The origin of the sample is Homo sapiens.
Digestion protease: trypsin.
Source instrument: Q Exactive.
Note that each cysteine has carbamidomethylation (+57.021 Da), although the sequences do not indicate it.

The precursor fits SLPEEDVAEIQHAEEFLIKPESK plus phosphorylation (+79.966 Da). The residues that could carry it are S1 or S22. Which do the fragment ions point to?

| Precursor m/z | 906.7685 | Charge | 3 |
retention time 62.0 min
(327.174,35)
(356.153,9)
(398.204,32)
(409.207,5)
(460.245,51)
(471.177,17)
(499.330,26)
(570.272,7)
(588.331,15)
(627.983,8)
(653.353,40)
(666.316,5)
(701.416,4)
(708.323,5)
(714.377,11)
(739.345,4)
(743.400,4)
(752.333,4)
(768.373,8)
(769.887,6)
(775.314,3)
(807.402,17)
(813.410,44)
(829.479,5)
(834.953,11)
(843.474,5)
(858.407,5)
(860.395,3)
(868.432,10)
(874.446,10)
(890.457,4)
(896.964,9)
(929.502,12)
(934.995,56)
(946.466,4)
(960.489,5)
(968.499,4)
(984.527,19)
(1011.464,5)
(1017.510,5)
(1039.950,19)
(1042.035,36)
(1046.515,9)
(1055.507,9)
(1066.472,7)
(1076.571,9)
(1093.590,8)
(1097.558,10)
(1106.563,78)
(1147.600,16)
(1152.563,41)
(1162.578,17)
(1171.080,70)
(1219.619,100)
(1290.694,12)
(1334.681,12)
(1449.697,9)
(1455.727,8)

The peptide is S[Phospho]LPEEDVAEIQHAEEFLIKPESK, with the modification on S1. Modification at S1 explains y19^2+ at 1106.563, y20^2+ at 1171.080 and y21^2+ at 1219.619; modification at S22 does not.

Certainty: 99%
Peak assignments:
1219.619 y21^2+
1106.563 y19^2+
1171.080 y20^2+
934.995 y16^2+
460.245 y4
813.410 y21^3+
1042.035 y18^2+
984.527 y17^2+
1162.578 y20-17^2+
588.331 y5
1290.694 y11
834.953 y14^2+
714.377 y12^2+
1097.558 y19-18^2+
769.887 y13-17^2+
409.207 b4-98
701.416 y6
890.457 y15-18^2+
752.333 b7-98